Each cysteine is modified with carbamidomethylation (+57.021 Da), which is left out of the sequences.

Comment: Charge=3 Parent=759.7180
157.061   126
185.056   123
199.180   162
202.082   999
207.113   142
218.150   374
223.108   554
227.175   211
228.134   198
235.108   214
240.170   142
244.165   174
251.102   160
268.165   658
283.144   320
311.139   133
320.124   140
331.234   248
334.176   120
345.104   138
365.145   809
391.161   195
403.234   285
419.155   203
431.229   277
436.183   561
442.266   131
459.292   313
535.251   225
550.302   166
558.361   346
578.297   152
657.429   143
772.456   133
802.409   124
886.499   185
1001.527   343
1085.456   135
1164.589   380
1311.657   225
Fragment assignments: y2+ = 218.150 | y3+ = 331.234 | y4+ = 459.292 | y5+ = 558.361 | y6+ = 657.429 | y7+ = 772.456 | y8+ = 886.499 | y9+ = 1001.527 | y10+ = 1164.589 | y11+ = 1311.657 | b2+ = 202.082 | b3+ = 365.145 | b4+ = 436.183 | b5+ = 535.251 | b8+ = 802.409 | y4-NH3+ = 442.266 | b2-NH3+ = 185.056 | b4-NH3+ = 419.155 | YA-CO internal = 207.113 | VQ internal = 228.134 | YA internal = 235.108 | AVP internal = 268.165 | YF-CO internal = 283.144 | YF internal = 311.139 | YAV internal = 334.176 | DND internal = 345.104 | YAVP internal = 431.229 | PGLYF internal = 578.297
Candidate: SNYAVPGLYFYDNDVVQIAK as its M+1 isotope, probability 90%
Chemical formula: C106H154N24O32
Order taken from the database: S1-N2, P6-L8, A19-K20

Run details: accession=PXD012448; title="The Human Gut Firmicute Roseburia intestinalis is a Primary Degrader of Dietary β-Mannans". The specimen is from Roseburia intestinalis L1-82. Experimental condition: strain: L1-82; genome: PRJNA30005; medium: YCFA with 0.5% glucose; time: mid-exponential phase. The protease used was trypsin. Acquired on Q Exactive with HCD.